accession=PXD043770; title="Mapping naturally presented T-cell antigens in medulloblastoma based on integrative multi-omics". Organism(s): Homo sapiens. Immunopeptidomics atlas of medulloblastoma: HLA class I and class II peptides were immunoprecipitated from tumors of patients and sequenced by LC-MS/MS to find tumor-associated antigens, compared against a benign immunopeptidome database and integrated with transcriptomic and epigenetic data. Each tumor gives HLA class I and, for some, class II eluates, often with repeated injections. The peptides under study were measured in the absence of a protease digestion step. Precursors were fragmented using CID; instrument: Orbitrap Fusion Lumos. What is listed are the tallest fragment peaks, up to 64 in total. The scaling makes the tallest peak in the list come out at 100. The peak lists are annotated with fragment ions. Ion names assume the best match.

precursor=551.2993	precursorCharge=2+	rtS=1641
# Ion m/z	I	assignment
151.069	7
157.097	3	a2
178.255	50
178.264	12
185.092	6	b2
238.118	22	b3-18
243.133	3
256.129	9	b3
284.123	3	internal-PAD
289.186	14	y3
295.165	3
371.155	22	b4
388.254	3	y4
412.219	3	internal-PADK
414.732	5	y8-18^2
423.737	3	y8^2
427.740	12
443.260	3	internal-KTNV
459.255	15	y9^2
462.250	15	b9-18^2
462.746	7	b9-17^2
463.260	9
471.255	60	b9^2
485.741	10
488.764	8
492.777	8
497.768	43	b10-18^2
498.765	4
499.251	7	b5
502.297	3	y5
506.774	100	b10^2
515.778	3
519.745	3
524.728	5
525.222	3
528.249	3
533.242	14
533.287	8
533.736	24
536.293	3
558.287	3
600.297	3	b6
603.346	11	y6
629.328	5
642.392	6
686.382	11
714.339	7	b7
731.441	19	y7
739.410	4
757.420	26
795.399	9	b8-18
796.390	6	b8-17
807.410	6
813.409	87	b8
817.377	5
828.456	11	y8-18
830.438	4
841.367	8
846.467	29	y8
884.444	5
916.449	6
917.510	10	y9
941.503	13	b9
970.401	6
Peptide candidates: {"SPADKTNVKAA": "99%"}
Elemental formula: C46H80N14O17
Precursor error: +1.3 ppm
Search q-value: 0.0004
Protein: Hemoglobin subunit alpha (HBA1, P69905)
Position in protein: 4-14
Protein's organism: Homo sapiens
Observed mass: 1100.584 Da